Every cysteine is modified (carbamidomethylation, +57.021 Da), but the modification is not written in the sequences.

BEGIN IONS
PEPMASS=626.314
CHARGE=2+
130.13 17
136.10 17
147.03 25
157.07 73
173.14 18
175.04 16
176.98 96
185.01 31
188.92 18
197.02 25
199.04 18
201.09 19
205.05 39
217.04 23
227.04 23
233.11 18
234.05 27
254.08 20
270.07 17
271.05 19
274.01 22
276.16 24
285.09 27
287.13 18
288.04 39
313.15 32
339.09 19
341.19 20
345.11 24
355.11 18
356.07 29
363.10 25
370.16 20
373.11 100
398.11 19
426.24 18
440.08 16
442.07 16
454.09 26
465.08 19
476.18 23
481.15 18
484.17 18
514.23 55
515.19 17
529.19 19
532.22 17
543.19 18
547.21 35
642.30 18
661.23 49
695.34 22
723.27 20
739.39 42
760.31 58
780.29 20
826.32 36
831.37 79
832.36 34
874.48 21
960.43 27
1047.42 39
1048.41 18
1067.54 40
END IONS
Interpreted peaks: 147.03 is y_1 +K, 234.05 is y_2 +S, 363.10 is y_3 +E, 476.18 is y_4 +L, 547.21 is y_5 +A, 661.23 is y_6 +N, 760.31 is y_7 +V, 831.37 is y_8 +A, 960.43 is y_9 +E, 1047.42 is y_10 +S, 205.05 is b_2 +GF, 217.04 is y_2-17, 345.11 is y_3-18, 529.19 is y_5-18, 274.01 is b_3-18, 176.98 is a_2, 832.36 is y_8+i, 1048.41 is y_10+i
Candidate peptides: {"GFSEAVNALESK": "confident"}
Elemental formula: C54H86N14O20
Matched intensity: 36%
Bond coverage: 10 of 11
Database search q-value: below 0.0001
From protein: Uncharacterized protein (Tery_2807, Q110U1)
Location: 237-248
Protein's organism: Trichodesmium erythraeum
Precursor neutral mass: 1250.613 Da
Order not fixed by the main ion series: G1-F2

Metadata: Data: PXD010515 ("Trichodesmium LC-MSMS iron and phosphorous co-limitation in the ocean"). Source species: Trichodesmium erythraeum IMS101. Conditions of this sample: strain: IMS101. Cleavage enzyme: trypsin. MS/MS acquired on Orbitrap Fusion. Fragment m/z values are accurate only to about 0.5.